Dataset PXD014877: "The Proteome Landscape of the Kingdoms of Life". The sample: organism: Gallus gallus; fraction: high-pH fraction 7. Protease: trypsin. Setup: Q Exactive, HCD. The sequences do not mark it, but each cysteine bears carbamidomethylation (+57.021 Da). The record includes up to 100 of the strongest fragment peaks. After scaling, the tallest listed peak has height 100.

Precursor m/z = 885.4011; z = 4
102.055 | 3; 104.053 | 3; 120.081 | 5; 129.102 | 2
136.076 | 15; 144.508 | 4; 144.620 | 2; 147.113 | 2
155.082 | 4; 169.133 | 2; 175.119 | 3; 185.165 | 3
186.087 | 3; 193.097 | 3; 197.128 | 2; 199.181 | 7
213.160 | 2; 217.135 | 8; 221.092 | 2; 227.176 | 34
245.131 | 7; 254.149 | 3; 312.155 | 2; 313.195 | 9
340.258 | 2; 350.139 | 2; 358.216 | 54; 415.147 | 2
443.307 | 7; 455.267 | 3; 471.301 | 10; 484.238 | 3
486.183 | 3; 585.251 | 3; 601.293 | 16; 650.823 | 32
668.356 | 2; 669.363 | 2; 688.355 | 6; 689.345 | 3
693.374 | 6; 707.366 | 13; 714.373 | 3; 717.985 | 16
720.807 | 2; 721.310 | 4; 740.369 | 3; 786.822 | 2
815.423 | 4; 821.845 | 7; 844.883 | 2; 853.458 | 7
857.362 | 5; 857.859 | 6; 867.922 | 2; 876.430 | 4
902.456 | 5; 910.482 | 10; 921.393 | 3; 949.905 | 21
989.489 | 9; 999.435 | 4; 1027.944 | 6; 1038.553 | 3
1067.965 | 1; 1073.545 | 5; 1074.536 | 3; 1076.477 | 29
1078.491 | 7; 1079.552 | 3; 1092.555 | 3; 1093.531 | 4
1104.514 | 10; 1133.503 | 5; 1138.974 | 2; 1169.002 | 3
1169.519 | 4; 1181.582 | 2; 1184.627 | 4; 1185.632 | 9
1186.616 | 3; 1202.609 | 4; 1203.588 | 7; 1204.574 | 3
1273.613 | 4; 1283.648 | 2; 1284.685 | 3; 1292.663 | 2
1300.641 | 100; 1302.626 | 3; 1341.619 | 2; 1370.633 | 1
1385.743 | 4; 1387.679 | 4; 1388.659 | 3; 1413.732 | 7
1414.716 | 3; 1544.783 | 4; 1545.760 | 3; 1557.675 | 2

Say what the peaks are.
1076.477 (y(21)^2), 949.905 (y(18)^2), 717.985 (y(21)^3), 136.076 (Imm-Y), 910.482 (b(11)), 217.135 (a(2)), 821.845 (y(15)^2), 1078.491 (y(9)), 245.131 (b(2)), 853.458 (b(10)), 1027.944 (y(20)^2), 688.355 (y(5)), 857.859 (y(16)^2+i), 1073.545 (b(12)), 120.081 (Imm-F), 1133.503 (y(22)^2), 857.362 (y(16)^2), 1387.679 (b(15)), 1273.613 (b(14)), 721.310 (y(13)^2+i), 999.435 (y(19)^2), 104.053 (Imm-M), 175.119 (y(1)), 740.369 (b(9)), 921.393 (y(17)^2), 254.149 (internal-PGV), 1169.002 (y(23)^2), 102.055 (Imm-E), 455.267 (b(4)), 720.807 (y(13)^2), 1067.965 (y(21)-NH3^2), 1370.633 (b(15)-NH3)

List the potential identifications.
FPPLGGGGGIGYEANPGVGQAAMSGSMMGSDMRPER (confident, 99%)
Likely co-fragmented peptide: ILMLPVDSSTLPEAER, charge 2, m/z 885.97; its peaks: 227.176 (b(2)), 358.216 (b(3)), 471.301 (b(4)), 601.293 (y(5)), 815.423 (y(7)), 902.456 (y(8)), 989.489 (y(9)), 1104.514 (y(10)), 1203.588 (y(11)), 1300.641 (y(12)), 1413.732 (y(13))